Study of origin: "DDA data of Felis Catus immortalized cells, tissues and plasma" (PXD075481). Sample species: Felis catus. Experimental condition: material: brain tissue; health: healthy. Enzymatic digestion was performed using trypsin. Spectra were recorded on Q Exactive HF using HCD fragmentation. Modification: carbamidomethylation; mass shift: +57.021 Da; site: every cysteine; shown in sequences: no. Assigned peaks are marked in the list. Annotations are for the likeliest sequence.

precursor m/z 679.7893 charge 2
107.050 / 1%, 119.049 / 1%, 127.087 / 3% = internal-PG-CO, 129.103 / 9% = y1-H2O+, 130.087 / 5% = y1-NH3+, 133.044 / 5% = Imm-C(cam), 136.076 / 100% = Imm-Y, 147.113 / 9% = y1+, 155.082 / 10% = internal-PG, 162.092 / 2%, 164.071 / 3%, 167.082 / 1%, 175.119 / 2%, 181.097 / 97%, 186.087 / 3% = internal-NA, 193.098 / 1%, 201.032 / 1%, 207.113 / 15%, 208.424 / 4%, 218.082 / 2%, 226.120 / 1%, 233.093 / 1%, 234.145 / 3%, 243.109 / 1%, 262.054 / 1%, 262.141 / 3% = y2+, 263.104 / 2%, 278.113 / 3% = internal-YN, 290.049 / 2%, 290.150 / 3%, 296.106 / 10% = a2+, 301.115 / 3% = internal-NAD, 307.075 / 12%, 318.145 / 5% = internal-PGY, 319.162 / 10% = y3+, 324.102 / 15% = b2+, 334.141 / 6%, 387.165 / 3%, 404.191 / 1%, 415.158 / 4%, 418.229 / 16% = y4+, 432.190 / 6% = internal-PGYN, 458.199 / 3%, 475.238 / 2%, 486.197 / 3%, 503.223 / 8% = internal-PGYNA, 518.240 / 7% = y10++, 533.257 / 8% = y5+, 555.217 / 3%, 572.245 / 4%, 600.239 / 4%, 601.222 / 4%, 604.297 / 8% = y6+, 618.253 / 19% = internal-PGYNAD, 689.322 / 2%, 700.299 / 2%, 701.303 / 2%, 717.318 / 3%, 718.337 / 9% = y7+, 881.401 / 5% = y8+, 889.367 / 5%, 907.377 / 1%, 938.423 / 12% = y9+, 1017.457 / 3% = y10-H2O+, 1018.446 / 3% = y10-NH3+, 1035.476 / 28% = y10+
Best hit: YCPGYNADVGDK - high
Modified residues: only the fixed ones; Formula: C58H83N15O21S; Matched intensity: 61%; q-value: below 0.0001; Protein: NADH dehydrogenase [ubiquinone] 1 alpha subcomplex subunit 10, mitochondrial (NDUFA10, A0ABI7X5N5); Position in protein: 439-450; Taxon: Felis catus